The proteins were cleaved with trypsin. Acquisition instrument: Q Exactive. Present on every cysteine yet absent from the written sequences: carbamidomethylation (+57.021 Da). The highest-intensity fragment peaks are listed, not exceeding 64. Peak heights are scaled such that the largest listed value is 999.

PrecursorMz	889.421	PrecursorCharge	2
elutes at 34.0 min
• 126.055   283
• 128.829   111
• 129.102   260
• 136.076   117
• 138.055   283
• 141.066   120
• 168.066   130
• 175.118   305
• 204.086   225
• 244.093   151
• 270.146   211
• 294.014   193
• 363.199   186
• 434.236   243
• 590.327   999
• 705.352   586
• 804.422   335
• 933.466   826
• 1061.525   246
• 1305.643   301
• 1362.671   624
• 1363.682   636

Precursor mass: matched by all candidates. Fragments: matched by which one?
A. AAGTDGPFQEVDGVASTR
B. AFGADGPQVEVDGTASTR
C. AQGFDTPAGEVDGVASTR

Option A, AAGTDGPFQEVDGVASTR. The b and y ions that match come to 10 for A, 3 for B and 8 for C.

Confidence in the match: 99%
Explained peaks:
m/z 175.118: y1 +R
m/z 363.199: y3 +ST
m/z 434.236: y4 +A
m/z 590.327: y6 +GV
m/z 705.352: y7 +D
m/z 804.422: y8 +V
m/z 933.466: y9 +E
m/z 1061.525: y10 +Q
m/z 1305.643: y12 +PF
m/z 1362.671: y13 +G
m/z 1363.682: y13 iso1